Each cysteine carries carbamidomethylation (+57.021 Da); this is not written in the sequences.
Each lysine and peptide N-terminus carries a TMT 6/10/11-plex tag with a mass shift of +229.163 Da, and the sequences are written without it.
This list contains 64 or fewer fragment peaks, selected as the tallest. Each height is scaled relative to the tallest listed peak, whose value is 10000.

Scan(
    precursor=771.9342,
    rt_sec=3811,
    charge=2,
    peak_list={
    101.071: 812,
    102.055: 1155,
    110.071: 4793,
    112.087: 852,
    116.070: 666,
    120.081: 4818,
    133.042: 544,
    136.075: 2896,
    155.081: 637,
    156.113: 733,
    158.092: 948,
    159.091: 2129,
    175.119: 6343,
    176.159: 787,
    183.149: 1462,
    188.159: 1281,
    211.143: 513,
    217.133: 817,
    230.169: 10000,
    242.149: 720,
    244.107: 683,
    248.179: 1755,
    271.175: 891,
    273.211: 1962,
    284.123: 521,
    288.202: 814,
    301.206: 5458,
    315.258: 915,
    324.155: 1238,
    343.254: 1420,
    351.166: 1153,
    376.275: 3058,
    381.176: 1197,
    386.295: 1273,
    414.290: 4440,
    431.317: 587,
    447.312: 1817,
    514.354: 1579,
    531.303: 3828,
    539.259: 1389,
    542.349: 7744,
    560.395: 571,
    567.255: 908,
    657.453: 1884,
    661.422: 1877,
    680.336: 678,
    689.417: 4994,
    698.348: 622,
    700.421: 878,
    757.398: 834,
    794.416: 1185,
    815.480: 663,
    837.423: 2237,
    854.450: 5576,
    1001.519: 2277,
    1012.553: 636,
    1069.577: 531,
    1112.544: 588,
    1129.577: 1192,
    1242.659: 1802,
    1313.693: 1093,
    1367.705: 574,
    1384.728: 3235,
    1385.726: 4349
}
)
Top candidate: ALQFPPEGWLR
Confidence in the match: 99%
Next best: none
PTMs: only the fixed ones
Calculated mass: 1541.8557 Da
Precursor error: -1.2 ppm
Matched intensity: 66%
Bond coverage: 9 of 10
Protein: Serine/threonine-protein phosphatase PGAM5, mitochondrial (PGAM5, Q96HS1)
Taxon: Homo sapiens
Precursor neutral mass: 1541.854 Da
Residues whose order the peaks leave open: P6-E7
Matched peaks: 101.07 immonium Q; 102.06 immonium E; 112.09 immonium R-NH3; 120.08 immonium F; 158.09 y1-NH3; 159.09 immonium W; 175.12 y1; 230.17 tag ion; 242.15 internal LQ; 244.11 internal GW; 271.18 y2-NH3; 273.21 a1; 284.12 internal PEG; 288.20 y2; 301.21 b1; 324.16 internal PPE; 381.18 internal PPEG; 386.30 a2; 414.29 b2; 514.35 a3; 531.30 y4; 542.35 b3; 567.26 internal PPEGW; 661.42 a4; 680.34 internal PPEGWL; 689.42 b4; 757.40 y6; 837.42 y7-NH3; 854.45 y7; 1001.52 y8; 1069.58 b8; 1112.54 y9-NH3; 1129.58 y9; 1242.66 y10

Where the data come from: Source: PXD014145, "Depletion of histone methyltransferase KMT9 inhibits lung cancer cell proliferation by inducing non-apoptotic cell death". The specimen is from Homo sapiens. Proteolytic enzyme: trypsin. Spectra from Q Exactive, fragmentation method HCD.